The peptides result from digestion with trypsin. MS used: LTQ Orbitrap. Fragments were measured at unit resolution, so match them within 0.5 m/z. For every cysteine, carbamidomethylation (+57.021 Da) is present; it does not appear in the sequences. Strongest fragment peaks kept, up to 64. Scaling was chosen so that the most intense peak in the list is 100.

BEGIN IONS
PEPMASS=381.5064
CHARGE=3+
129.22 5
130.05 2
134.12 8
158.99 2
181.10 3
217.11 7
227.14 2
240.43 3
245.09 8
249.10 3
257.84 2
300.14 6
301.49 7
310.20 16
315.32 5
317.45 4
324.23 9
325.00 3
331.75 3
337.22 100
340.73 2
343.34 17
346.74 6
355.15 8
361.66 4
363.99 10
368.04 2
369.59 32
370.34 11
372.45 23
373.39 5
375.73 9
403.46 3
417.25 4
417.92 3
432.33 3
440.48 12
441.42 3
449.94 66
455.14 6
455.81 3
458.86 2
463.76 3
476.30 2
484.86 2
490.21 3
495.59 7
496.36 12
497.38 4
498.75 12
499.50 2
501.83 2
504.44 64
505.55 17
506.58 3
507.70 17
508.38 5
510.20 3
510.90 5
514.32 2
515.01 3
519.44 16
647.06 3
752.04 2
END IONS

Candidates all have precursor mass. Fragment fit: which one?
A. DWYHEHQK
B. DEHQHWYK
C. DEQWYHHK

Answer: B
b and y ions matched: 3 for A, 12 for B and 5 for C.

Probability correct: 99%
Ion assignments: 310.20: y2 +YK; 496.36: y3 +W; 449.94: y6²⁺ +HQH; 343.34: y7³⁺ +E; 245.09: b2 +DE; 510.20: b4 +HQ; 324.23: b5²⁺ +H; 417.25: b6²⁺ +W; 498.75: b7²⁺ +Y; 217.11: a2; 375.73: precursor-H2O³⁺; 497.38: y3 M+1